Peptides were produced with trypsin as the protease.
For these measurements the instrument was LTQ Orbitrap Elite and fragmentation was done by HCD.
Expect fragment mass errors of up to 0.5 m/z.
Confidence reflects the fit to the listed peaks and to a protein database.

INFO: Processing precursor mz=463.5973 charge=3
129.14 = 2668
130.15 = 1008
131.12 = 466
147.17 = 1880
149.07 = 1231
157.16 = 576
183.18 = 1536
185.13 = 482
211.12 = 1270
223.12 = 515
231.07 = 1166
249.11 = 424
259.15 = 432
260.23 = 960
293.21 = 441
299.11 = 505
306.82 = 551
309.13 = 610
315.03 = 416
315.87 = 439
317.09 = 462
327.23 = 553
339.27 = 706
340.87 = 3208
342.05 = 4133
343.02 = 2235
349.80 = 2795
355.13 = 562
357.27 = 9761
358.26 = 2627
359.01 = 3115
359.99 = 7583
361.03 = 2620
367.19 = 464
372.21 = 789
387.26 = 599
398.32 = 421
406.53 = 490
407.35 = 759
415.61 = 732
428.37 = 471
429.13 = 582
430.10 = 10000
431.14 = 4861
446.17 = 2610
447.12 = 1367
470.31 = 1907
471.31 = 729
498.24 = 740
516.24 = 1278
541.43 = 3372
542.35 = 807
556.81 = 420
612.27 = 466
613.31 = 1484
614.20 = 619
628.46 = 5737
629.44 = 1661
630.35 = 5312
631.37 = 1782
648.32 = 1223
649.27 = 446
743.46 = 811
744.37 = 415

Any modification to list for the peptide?
Nope.

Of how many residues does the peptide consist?
12 residues long.

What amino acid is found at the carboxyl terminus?
The residue is lysine (K).

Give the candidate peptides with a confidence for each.
EFKENISALPLK
Probability correct: 99%
Alternatives: none

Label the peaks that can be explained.
| m/z | ion |
|---|---|
| 129.14 | y1-H2O |
| 147.17 | y1 |
| 249.11 | a2 |
| 259.15 | b2-H2O |
| 260.23 | y2 |
| 339.27 | y3-H2O |
| 357.27 | y3 |
| 358.26 | y3 13C |
| 387.26 | b3-H2O |
| 428.37 | y8^2+ |
| 470.31 | y4 |
| 471.31 | y4 13C |
| 541.43 | y5 |
| 542.35 | y5 13C |
| 628.46 | y6 |
| 629.44 | y6 13C |
| 630.35 | y11^2+ or b5-H2O |
| 648.32 | b5 |
| 649.27 | b5 13C |
| 743.46 | b6-H2O |

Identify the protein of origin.
Peptidase S74 domain-containing protein (Ccel_1519, B8I245, Ruminiclostridium cellulolyticum), residues 1814 to 1825.

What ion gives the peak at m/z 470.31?
Ion y4 is the peak at m/z 470.31: the last 4 residues (LPLK), charge 1+.

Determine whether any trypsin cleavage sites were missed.
Missed sites: 1, after K3.